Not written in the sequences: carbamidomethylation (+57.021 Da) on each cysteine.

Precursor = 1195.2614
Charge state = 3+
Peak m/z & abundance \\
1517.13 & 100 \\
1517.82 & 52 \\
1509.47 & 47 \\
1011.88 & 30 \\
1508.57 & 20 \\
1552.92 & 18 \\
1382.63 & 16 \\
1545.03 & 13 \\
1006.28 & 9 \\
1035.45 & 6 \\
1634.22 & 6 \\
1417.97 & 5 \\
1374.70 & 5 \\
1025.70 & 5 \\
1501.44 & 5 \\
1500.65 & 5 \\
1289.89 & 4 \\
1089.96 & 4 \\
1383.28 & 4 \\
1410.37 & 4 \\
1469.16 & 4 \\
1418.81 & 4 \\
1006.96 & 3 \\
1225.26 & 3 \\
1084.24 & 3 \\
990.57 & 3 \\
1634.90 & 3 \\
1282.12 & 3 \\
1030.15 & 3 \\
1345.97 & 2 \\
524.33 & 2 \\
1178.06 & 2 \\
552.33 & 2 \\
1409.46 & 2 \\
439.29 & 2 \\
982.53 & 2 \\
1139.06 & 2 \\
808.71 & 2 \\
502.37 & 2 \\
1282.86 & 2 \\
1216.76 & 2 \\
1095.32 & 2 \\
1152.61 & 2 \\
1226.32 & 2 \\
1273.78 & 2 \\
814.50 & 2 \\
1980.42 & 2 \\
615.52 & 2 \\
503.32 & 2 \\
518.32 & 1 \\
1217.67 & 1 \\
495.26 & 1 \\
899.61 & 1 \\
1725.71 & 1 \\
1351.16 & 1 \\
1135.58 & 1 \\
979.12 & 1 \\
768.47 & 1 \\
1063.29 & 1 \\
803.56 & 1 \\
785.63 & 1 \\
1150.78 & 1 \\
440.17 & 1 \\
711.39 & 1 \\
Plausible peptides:
  LGFYAPTAGQEASQLSSQYALEK(+8)EDYILPGYR(+10) (strong)
Monoisotopic mass: 3582.7637 Da
Error: -0.4 ppm
Explained intensity: 52%
Bond coverage: 6 of 31
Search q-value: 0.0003
Species: Staphylococcus aureus
Measured neutral mass: 3582.762 Da
Interpreted peaks: 524.33 -> a5+, 552.33 -> b5+, 1011.88 -> y27+++, 1025.70 -> y17++, 1035.45 -> y28+++, 1089.96 -> y29+++, 1382.63 -> y24++, 1417.97 -> y25++, 1517.13 -> y27++, 1517.82 -> b15-NH3+, 1634.22 -> y29++

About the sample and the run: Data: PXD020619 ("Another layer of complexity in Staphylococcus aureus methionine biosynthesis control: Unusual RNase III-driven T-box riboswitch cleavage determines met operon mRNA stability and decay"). The biological material was derived from Staphylococcus aureus subsp. aureus str. Newman. Sample conditions: strain: Newman; material: cells; medium: chemically defined medium without methionine; treatment: methionine addition after methionine deprivation; dose: 10 mM methionine. Digestion enzyme: trypsin. Fragment masses are of low resolution, good to about 0.5 m/z.